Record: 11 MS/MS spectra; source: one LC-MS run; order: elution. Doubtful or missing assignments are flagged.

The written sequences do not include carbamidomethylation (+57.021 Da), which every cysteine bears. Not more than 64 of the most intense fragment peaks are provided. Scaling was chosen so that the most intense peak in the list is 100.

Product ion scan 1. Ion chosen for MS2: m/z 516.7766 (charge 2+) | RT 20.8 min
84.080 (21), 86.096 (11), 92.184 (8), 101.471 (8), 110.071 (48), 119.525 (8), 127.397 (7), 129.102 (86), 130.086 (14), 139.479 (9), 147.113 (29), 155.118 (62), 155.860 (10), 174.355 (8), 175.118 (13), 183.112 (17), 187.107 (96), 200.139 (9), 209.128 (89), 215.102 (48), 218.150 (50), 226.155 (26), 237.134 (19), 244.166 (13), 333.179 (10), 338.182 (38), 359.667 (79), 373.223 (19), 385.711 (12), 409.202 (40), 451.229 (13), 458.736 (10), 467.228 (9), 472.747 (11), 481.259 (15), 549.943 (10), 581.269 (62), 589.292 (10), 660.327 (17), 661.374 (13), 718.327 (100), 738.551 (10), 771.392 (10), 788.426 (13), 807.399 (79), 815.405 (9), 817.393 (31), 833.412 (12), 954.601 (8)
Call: (+26.02)-AKFAANADAK 80%
Precursor neutral mass: 1031.539 Da
Ion assignments:
147.11,y1
218.15,y2
333.18,y3
589.29,y6
660.33,y7
807.40,y8
226.16,b2
373.22,b3
815.41,b8
129.10,y1-H2O
130.09,y1-NH3
200.14,y2-H2O
209.13,b2-NH3
84.08,immonium K-NH3

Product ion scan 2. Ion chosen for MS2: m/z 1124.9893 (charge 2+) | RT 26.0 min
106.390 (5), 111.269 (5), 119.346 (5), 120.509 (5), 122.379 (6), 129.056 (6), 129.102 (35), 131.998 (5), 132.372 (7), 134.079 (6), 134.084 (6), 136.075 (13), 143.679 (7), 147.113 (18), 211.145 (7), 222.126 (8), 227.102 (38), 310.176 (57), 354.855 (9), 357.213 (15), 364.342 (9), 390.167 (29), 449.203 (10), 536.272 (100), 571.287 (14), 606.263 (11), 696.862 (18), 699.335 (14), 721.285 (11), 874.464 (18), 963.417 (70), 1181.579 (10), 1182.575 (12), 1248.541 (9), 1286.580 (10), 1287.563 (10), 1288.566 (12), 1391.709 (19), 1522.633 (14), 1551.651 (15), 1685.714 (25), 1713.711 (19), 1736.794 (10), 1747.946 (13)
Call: IEDGRYNN(+0.98)GNNSNTYPEYK 90%
PTMs: deamidation on N8
Cleavages seen: 6 of 18
Precursor neutral mass: 2247.964 Da
Ion assignments:
147.11,y1
310.18,y2
536.27,y4
699.34,y5
571.29,b5
963.42,b8
1713.71,b15
129.10,y1-H2O
1685.71,a15
227.10,int PE
390.17,int YPE
136.08,immonium Y

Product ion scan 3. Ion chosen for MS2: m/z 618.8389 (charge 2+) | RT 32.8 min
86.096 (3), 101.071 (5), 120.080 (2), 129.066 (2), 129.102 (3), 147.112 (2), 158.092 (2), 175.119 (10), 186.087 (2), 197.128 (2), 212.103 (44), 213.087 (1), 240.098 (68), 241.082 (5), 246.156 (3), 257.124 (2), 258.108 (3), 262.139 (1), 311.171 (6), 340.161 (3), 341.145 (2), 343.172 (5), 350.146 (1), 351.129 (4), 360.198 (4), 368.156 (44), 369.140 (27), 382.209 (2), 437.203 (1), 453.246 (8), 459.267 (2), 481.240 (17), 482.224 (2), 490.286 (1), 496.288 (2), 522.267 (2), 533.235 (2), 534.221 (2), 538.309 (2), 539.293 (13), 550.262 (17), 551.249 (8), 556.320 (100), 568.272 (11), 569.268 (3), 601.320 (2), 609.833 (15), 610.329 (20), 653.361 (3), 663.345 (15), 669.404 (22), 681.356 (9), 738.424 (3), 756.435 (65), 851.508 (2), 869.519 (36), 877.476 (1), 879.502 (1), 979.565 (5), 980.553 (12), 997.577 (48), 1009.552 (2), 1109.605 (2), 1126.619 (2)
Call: QE(-18.01)QLSIPVNAR 65%; alternatively QE(-18.01)QISIPVNAR 15%
Leucine and isoleucine cannot be told apart here.
Precursor neutral mass: 1235.663 Da
Ion assignments, assuming the first:
175.12,y1
246.16,y2
360.20,y3
459.27,y4
556.32,y5
669.40,y6
756.44,y7
869.52,y8
997.58,y9
240.10,b2
368.16,b3
481.24,b4
568.27,b5
681.36,b6
877.48,b8
158.09,y1-NH3
343.17,y3-NH3
539.29,y5-NH3
738.42,y7-H2O
851.51,y8-H2O
979.57,y9-H2O
980.55,y9-NH3
490.29,y9-H2O++
350.15,b3-H2O
351.13,b3-NH3
550.26,b5-H2O
551.25,b5-NH3
663.35,b6-H2O
101.07,a1
212.10,a2
340.16,a3
453.25,a4
653.36,a6
609.83,p-H2O++
610.33,p-NH3++
186.09,int NA
197.13,int PV
311.17,int PVN
382.21,int PVNA
86.10,immonium L/I

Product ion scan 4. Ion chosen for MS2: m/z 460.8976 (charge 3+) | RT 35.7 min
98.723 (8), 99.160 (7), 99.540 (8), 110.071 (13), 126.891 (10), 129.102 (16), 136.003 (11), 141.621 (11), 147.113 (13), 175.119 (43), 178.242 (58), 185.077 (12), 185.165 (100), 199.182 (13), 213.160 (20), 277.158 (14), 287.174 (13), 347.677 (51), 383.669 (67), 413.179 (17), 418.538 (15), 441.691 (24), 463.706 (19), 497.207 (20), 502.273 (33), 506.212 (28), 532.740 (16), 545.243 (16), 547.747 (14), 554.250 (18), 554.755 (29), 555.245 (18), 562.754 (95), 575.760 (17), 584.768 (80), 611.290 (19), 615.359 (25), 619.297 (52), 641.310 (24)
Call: VILETGDLNNVR, carrying a calcium ion in place of two protons (+37.947 Da) at an undetermined site 90%
Precursor neutral mass: 1379.671 Da
Ion assignments:
175.12,y1
502.27,y4
615.36,y5
413.18,y7++
463.71,y8++
584.77,y10++
641.31,y11++
213.16,b2
575.76,y10-H2O++
185.17,a2

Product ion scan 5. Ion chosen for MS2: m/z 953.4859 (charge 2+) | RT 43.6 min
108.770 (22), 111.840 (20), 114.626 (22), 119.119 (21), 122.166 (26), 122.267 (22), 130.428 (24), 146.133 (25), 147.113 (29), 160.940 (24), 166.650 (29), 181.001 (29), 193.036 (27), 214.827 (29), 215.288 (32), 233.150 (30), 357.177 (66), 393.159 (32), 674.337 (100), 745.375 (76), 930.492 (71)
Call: LDQFMDLIGKAPE(+14.02)SAEK 20%; alternatively LDQFMDLIGKAPESAE(+14.02)K 20%
The doubt is over which residue is modified.
Precursor neutral mass: 1904.957 Da
Ion assignments, assuming the first:
147.11,y1
674.34,y6
745.38,y7
930.49,y9
357.18,b3

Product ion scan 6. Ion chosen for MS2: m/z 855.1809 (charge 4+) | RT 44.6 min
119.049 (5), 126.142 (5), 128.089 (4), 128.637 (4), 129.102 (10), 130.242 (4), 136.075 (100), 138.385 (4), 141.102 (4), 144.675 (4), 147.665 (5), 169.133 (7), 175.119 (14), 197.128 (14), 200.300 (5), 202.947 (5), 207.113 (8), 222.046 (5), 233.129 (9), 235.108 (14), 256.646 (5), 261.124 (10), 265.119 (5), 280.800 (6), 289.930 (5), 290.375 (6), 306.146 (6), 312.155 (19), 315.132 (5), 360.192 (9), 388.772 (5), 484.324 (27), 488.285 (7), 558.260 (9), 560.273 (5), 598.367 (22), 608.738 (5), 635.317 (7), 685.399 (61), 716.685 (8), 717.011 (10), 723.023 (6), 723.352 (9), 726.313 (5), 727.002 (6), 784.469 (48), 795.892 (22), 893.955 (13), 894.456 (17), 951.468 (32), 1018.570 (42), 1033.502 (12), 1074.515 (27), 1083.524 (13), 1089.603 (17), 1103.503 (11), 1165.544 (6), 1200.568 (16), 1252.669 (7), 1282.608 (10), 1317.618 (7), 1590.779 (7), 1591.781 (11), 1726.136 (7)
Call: no confident match
Precursor neutral mass: 3416.694 Da

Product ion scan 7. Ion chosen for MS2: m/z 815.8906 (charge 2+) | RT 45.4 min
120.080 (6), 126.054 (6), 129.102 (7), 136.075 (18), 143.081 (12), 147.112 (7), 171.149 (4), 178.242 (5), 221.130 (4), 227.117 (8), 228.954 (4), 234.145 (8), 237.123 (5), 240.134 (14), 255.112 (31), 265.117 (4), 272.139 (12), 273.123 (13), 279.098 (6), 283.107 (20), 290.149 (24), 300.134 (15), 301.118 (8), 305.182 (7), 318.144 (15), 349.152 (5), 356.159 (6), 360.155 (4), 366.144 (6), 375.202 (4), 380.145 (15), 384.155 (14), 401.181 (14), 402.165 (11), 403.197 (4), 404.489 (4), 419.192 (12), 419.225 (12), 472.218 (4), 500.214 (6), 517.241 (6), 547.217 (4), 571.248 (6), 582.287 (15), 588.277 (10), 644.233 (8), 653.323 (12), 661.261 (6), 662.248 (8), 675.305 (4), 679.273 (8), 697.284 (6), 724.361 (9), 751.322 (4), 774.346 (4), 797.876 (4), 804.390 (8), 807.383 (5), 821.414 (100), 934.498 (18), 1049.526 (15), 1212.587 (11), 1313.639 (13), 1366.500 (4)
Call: (+42.01)-QFTYDIPAAYNASK 80%
Precursor neutral mass: 1629.767 Da
Ion assignments:
147.11,y1
234.15,y2
305.18,y3
419.23,y4
582.29,y5
653.32,y6
724.36,y7
821.41,y8
934.50,y9
1049.53,y10
1212.59,y11
1313.64,y12
318.14,b2
419.19,b3
697.28,b5
129.10,y1-H2O
804.39,y8-NH3
300.13,b2-H2O
301.12,b2-NH3
401.18,b3-H2O
402.17,b3-NH3
679.27,b5-H2O
143.08,a1
290.15,a2
807.38,p-NH3++
237.12,int TY-CO
240.13,int PAA
265.12,int TY
279.10,int YD
349.15,int AYN
380.15,int TYD
403.20,int PAAY
517.24,int PAAYN
588.28,int PAAYNA
120.08,immonium F
136.08,immonium Y

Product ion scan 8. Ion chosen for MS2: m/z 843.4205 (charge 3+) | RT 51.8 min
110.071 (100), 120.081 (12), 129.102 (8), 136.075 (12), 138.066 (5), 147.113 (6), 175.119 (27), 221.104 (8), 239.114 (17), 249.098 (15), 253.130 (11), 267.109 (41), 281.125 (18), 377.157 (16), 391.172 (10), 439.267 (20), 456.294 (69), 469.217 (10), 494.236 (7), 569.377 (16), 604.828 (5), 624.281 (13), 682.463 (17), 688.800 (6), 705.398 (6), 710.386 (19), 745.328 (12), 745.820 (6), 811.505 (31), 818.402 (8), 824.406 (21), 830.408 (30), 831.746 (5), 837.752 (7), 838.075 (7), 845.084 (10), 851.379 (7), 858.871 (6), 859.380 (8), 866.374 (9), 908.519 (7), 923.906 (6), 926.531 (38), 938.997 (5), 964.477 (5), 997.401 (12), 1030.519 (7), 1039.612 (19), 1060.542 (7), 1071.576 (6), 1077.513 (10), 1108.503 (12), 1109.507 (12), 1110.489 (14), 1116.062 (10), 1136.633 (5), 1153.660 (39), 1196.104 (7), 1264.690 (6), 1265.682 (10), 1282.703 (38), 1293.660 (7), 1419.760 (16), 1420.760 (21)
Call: none found
Precursor neutral mass: 2527.240 Da

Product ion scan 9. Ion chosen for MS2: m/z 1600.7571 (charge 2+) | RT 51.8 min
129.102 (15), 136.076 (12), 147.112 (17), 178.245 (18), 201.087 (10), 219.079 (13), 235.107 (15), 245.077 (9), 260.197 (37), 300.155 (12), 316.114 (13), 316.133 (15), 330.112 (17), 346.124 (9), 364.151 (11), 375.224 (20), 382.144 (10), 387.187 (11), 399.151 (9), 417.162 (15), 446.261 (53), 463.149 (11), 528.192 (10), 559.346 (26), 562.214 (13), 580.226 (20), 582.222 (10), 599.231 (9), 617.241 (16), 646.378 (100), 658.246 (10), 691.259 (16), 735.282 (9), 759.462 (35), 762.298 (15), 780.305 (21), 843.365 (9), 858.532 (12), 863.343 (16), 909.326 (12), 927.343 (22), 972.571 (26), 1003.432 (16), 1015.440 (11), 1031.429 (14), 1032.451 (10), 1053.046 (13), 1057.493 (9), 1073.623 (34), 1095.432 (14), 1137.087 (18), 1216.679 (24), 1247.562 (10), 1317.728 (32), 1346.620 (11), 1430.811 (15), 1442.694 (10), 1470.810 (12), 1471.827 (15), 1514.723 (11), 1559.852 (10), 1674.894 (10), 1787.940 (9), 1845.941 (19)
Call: YAEIDEAM(+15.99)PAPYGNN(+0.98)ELTETNVISIADLK picked at isotope +2 50%; alternatively YAEIDEAM(+15.99)PAPYGN(+0.98)NELTETNVISIADLK picked at isotope +2 35%
Precursor neutral mass: 3199.500 Da (M+2 peak)
Ion assignments, assuming the first:
147.11,y1
260.20,y2
375.22,y3
446.26,y4
559.35,y5
646.38,y6
759.46,y7
858.53,y8
972.57,y9
1073.62,y10
235.11,b2
364.15,b3
129.10,y1-H2O
300.16,int IAD
316.11,int DEA
316.13,int AM(+15.99)P
387.19,int SIAD
463.15,int DEAM(+15.99)
136.08,immonium Y

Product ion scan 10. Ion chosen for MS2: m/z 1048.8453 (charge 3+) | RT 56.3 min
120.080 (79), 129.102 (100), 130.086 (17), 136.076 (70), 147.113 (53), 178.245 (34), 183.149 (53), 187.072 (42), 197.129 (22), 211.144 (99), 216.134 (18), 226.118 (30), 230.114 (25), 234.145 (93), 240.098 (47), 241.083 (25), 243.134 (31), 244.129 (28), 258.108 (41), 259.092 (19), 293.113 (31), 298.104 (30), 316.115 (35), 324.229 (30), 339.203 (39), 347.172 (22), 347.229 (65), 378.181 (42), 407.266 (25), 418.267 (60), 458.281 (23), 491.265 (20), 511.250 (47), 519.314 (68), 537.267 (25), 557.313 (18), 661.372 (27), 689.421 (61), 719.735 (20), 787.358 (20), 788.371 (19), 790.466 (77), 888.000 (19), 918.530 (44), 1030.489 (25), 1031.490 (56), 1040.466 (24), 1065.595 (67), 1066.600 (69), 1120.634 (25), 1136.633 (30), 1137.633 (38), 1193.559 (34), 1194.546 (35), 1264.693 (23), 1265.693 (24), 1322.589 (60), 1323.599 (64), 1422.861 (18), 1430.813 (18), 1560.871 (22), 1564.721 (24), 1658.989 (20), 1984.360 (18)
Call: DKPLQGDFEYELEGQEQAFQTGLTALSK picked at isotope +2 85%; alternatively DKPLQGDFEYELEGEEQAFQTGLTALSK picked at isotope +1 10%
Another sequence also explains some of the peaks.
PTMs: none
Cleavages seen: 16 of 27
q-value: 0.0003
Precursor neutral mass: 3143.514 Da (M+2 peak)
Ion assignments, assuming the first:
147.11,y1
234.15,y2
347.23,y3
418.27,y4
519.31,y5
689.42,y7
790.47,y8
918.53,y9
1065.60,y10
1136.63,y11
1264.69,y12
244.13,b2
1030.49,b9
1193.56,b10
1322.59,b11
1564.72,b13
129.10,y1-H2O
130.09,y1-NH3
226.12,b2-H2O
216.13,a2
183.15,int PL-CO
187.07,int EG
211.14,int PL
230.11,int QT
240.10,int QE-H2O
243.13,int EL
258.11,int QE
293.11,int EY
339.20,int PLQ
347.17,int QAF
511.25,int PLQGD
120.08,immonium F
136.08,immonium Y
1031.49,b9 isotope
1066.60,y10 isotope
1137.63,y11 isotope
1265.69,y12 isotope
1323.60,b11 isotope

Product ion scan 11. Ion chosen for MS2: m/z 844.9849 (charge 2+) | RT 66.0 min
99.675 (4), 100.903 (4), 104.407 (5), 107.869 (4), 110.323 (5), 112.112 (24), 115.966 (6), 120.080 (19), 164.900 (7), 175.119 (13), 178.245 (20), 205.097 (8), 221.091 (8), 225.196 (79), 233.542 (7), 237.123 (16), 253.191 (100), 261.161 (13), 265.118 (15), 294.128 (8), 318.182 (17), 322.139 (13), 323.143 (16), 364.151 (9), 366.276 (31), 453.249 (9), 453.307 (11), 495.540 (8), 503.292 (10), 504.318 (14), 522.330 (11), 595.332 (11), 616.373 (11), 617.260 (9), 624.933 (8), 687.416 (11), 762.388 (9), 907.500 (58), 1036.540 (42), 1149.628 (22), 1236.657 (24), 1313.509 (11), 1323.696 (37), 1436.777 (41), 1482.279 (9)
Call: (+26.02)-ILLSSLEGYAINTIR 80%
Precursor neutral mass: 1687.955 Da
Ion assignments:
175.12,y1
503.29,y4
616.37,y5
687.42,y6
907.50,y8
1036.54,y9
1149.63,y10
1236.66,y11
1323.70,y12
1436.78,y13
253.19,b2
366.28,b3
453.31,b4
522.33,b5-H2O
112.11,a1
225.20,a2
221.09,int GY

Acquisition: The sample was taken from Prevotella intermedia ATCC 25611 = DSM 20706. Anaerobic culture 24 h; membrane, vesicle and culture fluid fractions; partial TFMS deglycosylation; SDS-PAGE into 12 gel segments, in-gel trypsin digestion; nanoLC-MS/MS on Orbitrap Fusion Lumos with FAIMS (-25/-45 V), HCD and targeted CID. Enzyme: trypsin. These spectra were measured on Orbitrap Fusion Lumos.